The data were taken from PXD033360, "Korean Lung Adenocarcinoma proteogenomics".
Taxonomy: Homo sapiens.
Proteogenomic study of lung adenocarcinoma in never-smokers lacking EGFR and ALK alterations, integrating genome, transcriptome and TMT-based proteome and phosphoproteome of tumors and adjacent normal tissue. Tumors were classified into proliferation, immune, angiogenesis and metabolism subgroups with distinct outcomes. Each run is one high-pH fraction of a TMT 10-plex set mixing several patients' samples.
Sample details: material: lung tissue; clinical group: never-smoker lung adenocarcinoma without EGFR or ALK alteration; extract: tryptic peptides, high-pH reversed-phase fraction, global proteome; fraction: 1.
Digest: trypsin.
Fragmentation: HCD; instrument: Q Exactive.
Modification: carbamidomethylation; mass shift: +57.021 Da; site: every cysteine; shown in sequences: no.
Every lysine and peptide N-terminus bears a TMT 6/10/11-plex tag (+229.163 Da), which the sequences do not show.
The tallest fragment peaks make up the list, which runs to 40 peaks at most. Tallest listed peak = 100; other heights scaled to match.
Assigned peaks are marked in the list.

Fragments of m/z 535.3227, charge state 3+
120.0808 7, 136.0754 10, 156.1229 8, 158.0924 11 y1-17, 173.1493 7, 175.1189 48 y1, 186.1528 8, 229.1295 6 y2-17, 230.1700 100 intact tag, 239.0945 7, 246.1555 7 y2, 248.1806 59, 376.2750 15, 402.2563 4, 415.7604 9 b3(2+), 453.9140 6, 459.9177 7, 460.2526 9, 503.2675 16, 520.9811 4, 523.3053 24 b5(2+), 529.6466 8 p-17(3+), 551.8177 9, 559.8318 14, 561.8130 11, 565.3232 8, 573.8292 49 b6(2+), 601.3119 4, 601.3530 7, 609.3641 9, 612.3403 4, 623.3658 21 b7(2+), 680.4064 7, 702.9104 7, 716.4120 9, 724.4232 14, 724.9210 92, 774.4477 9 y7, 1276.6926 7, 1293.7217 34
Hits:
- NKETNTVLAR	very high
Theoretical neutral mass: 1602.9459 Da
Intensity explained: 42%
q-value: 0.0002
From protein: RalBP1-associated Eps domain-containing protein 1 (REPS1, Q96D71)
Location: 755-764
Taxon: Homo sapiens
Observed mass: 1602.946 Da
Order not shown by the fragments: N1-E3, T4-N5